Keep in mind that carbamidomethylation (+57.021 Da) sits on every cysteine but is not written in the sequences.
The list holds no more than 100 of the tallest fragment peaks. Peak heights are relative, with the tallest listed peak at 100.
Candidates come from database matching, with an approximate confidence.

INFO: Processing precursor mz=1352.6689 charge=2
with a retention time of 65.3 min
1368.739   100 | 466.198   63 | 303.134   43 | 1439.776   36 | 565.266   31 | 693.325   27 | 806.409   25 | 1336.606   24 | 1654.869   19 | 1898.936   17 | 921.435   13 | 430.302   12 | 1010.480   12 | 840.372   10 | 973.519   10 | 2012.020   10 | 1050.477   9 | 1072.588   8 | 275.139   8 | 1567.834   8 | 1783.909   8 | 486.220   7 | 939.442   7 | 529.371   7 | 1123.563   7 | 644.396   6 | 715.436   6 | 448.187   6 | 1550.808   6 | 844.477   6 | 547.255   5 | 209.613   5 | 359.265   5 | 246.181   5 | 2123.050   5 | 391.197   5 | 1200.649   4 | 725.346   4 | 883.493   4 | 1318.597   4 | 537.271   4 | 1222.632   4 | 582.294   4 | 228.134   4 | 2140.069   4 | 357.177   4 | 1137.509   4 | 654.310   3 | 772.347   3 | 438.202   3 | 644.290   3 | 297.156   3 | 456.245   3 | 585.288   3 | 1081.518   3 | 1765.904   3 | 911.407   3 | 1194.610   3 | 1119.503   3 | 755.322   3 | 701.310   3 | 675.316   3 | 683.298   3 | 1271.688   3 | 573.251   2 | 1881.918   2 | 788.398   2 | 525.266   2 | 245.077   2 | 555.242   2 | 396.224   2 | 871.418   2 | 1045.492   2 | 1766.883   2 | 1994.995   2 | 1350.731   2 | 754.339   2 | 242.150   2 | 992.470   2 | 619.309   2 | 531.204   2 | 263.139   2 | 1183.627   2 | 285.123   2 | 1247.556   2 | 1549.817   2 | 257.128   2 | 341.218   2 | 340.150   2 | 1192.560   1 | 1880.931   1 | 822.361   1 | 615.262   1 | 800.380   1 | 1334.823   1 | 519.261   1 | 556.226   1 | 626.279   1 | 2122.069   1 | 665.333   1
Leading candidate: [Delta:H(2)C(2)]-EFYVQLDESQAPAQVEEADVAIVK
How sure: 90%
Monoisotopic mass: 2703.3279 Da
Mass error: -1.7 ppm
Share of listed intensity explained: 85%
Bond coverage: 21 of 23
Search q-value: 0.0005
Protein match: Sll1873 protein (sll1873, P74135)
Residues: 11-34
Organism: Synechocystis sp.
Neutral mass: 2703.323 Da
Marked peaks: 1368.739 = y13+, 466.198 = b3+, 303.134 = b2+, 1439.776 = y14+, 565.266 = b4+, 693.325 = b5+, 806.409 = b6+, 1336.606 = b11+, 1654.869 = y16+, 1898.936 = y18+, 921.435 = b7+, 430.302 = y4+, 973.519 = y9+, 2012.020 = y19+, 1050.477 = b8+, 1072.588 = y10+, 275.139 = a2+, 1567.834 = y15+, 1783.909 = y17+, 486.220 = int. QLDE, 529.371 = y5+, 644.396 = y6+, 715.436 = y7+, 448.187 = b3-H2O+, 1550.808 = y15-NH3+, 844.477 = y8+, 547.255 = b4-H2O+, 359.265 = y3+, 246.181 = y2+, 2123.050 = y20-NH3+, 391.197 = int. YVQ, 1200.649 = y11+, 1318.597 = b11-H2O+, 537.271 = a4+, 228.134 = int. VQ, 2140.069 = y20+, 357.177 = int. QLD, 1137.509 = b9+, 654.310 = int. PAQVEE, 438.202 = a3+, 297.156 = int. QAP, 456.245 = int. VQLD, 1765.904 = y17-H2O+, 1119.503 = b9-H2O+, 675.316 = b5-H2O+, 1271.688 = y12+, 1881.918 = y18-NH3+, 788.398 = b6-H2O+, 525.266 = int. PAQVE, 245.077 = int. DE, 396.224 = int. PAQV, 1766.883 = y17-NH3+, 1994.995 = y19-NH3+, 1350.731 = y13-H2O+, 242.150 = int. QL, 263.139 = int. YV, 1183.627 = y11-NH3+, 285.123 = b2-H2O+, 1247.556 = b10-H2O+, 1549.817 = y15-H2O+, 341.218 = int. VQL, 1880.931 = y18-H2O+, 2122.069 = y20-H2O+, 665.333 = a5+

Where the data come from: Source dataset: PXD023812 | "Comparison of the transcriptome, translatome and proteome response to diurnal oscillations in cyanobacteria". The sample derives from Synechocystis sp. PCC 6803 substr. GT-I. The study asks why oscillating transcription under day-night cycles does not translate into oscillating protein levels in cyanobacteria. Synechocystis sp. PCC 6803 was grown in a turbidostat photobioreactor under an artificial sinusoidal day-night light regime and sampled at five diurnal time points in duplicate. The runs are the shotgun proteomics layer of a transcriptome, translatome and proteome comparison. Recorded for this sample: strain: PCC 6803 substrain GT-I; material: cells; medium: BG-11; setting: turbidostat photobioreactor, artificial day-night light regime, 7% CO2. The digest was prepared with trypsin. Tandem mass spectra were obtained on Q Exactive HF by means of HCD fragmentation.